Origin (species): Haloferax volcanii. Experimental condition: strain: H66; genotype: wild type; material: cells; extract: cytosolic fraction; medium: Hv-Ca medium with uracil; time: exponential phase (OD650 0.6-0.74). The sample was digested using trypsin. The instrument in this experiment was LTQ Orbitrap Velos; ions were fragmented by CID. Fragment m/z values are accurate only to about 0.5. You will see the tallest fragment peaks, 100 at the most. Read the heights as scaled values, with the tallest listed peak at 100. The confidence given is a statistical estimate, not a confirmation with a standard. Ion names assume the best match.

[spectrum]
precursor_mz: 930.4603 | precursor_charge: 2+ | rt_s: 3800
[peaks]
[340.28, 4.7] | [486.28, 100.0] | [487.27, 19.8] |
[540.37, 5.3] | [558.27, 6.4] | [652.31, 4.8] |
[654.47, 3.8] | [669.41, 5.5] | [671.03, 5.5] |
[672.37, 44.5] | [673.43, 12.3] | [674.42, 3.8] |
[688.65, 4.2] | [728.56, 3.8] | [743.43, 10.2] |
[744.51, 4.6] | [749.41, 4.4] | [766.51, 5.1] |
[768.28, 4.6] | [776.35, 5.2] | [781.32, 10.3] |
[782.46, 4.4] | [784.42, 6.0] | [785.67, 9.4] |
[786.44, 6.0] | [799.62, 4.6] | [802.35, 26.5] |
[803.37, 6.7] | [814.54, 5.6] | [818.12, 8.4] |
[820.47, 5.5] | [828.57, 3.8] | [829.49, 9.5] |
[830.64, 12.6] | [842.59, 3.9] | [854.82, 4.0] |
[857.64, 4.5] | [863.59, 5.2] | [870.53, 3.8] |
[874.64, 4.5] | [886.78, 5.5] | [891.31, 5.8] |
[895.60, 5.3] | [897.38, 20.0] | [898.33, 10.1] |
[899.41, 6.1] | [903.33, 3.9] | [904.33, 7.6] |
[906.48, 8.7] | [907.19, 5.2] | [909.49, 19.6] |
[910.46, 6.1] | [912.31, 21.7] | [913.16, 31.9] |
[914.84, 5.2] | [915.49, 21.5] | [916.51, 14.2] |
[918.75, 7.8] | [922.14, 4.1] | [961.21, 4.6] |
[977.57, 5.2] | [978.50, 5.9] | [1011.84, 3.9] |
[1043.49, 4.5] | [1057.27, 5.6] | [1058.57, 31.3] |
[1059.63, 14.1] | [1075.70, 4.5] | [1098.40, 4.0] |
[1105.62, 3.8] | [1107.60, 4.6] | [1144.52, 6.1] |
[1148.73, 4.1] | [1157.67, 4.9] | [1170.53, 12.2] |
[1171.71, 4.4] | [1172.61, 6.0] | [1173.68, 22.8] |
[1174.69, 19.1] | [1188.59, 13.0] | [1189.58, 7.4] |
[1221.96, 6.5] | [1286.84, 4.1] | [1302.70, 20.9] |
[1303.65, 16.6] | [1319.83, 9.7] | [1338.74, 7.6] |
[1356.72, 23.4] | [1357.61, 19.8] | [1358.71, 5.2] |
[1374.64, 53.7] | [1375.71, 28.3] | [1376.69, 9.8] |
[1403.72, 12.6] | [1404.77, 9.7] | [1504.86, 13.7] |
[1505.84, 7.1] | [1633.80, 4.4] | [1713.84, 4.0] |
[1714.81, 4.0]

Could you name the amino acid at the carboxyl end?
Residue: lysine (K).

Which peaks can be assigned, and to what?
486.28 y4, 672.37 y5, 743.43 y6, 830.64 y7, 1058.57 y9, 1173.68 y10, 1302.70 y11, 1403.72 y12, 1504.86 y13, 1633.80 y14, 558.27 b5, 802.35 b7, 1188.59 b11, 1374.64 b12, 1713.84 b15, 654.47 y5-18, 909.49 y8-18, 540.37 b5-18, 669.41 b6-18, 784.42 b7-18, 915.49 b8-18, 1170.53 b11-18, 1356.72 b12-18, 487.27 y4 M+1, 673.43 y5 M+1, 744.51 y6 M+1, 803.37 b7 M+1, 916.51 b8-18 M+1, 1059.63 y9 M+1, 1171.71 b11-18 M+1, 1174.69 y10 M+1, 1189.58 b11 M+1, 1303.65 y11 M+1, 1357.61 b12-18 M+1, 1375.71 b12 M+1, 1404.77 y12 M+1, 1505.84 y13 M+1, 1714.81 b15 M+1

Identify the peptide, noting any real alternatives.
LLETTEDMPSAWPIEK
Reliability: 0.99